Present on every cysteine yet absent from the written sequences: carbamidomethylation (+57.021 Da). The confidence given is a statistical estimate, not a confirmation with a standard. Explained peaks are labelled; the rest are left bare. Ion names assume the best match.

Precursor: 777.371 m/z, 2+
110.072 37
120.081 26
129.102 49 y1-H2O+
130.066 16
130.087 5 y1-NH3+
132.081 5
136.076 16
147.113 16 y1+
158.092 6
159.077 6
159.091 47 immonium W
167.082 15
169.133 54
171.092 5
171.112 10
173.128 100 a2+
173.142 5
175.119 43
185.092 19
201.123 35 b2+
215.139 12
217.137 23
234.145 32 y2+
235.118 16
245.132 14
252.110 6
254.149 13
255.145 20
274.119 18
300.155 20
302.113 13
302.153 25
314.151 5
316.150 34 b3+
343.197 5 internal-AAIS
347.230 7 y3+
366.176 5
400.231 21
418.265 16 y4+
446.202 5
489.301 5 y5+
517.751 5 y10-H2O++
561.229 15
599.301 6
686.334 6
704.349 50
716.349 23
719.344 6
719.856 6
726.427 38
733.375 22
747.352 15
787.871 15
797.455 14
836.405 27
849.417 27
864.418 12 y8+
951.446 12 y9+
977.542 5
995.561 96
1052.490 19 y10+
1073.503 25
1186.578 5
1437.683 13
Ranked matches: {"SIDWTSNTCAAISK": "99%"}
Elemental formula: C65H104N18O24S; Monoisotopic mass: 1552.7192 Da; Intensity explained: 31%; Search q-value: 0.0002; Protein: MKT1 protein (NCU03662, Q1K6P6); Residues: 193-206; Taxon: Neurospora crassa; Observed mass: 1552.727 Da; Residues the ladder does not order: S1-I2, N7-C9

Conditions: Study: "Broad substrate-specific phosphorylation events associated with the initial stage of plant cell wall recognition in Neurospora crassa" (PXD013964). organism=Neurospora crassa. Conditions of this sample: strain: FGSC 2489; genotype: wild type; medium: Vogel's salts, pre-grown on 2% sucrose; treatment: glucomannodextrins; dose: 2 mM; time: 2 minute. Digestion was done with trypsin. For these measurements the instrument was Q Exactive.